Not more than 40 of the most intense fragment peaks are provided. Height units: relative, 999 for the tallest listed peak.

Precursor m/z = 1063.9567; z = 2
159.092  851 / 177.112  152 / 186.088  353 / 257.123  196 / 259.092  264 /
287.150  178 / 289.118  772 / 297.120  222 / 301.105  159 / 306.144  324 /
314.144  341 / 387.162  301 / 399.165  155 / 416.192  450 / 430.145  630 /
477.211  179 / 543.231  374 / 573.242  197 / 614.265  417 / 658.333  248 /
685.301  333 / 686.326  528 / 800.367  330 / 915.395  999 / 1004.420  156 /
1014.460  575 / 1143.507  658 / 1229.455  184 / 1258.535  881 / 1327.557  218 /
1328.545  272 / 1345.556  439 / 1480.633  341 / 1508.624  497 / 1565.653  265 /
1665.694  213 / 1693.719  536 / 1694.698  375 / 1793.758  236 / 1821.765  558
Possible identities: {"DDRWINDVEDSYGQQWT": "99%"}
Modifications: none; Bond coverage: 14 of 16; Protein's organism: Homo sapiens; Neutral mass: 2125.899 Da
Peak labels: y2+ (306.14) | y11+ (1327.56) | b3+ (387.16) | b4+ (573.24) | b5+ (686.33) | b6+ (800.37) | b7+ (915.40) | b8+ (1014.46) | b9+ (1143.51) | b10+ (1258.54) | b11+ (1345.56) | b12+ (1508.62) | b13+ (1565.65) | b14+ (1693.72) | b15+ (1821.77) | b16++ (1004.42) | y3-H2O+ (416.19) | b11-NH3+ (1328.55) | a5+ (658.33) | a12+ (1480.63) | internal-GQ (186.09) | internal-QQ (257.12) | internal-GQQ (314.14) | internal-YGQQ (477.21) | W immonium (159.09)

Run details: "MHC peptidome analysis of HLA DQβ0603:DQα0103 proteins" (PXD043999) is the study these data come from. Organism of origin: Homo sapiens. The sample: material: EBV-transformed B cell line, HLA-DQ peptidome. There was no protease digestion in this experiment. The peptide ions were fragmented by HCD; the mass spectrometer was Q Exactive.